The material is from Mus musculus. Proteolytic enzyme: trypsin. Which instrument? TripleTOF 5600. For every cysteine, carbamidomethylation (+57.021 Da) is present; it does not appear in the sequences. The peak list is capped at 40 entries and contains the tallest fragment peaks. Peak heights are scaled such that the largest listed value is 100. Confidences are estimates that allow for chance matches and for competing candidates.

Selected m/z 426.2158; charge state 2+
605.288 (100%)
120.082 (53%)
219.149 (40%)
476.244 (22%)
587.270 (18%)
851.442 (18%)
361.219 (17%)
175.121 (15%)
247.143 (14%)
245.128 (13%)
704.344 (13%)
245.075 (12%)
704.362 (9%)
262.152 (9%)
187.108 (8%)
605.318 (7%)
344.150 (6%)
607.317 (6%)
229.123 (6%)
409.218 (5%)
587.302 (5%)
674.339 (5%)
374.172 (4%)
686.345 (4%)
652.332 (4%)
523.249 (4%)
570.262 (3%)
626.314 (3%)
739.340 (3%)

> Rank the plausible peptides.
  FVEDVSR (99%)

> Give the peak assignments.
120.082 is imm(F), 175.121 is y1, 187.108 is internal-VS, 219.149 is a2, 245.075 is internal-ED, 245.128 is y2-NH3, 247.143 is b2, 262.152 is y2, 361.219 is y3, 476.244 is y4, 587.270 is y5-H2O, 605.288 is y5, 686.345 is y6-H2O, 704.362 is y6

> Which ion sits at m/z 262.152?
The peak at m/z 262.152 is assigned to y2, which represents the last 2 residues (SR), charge 1+.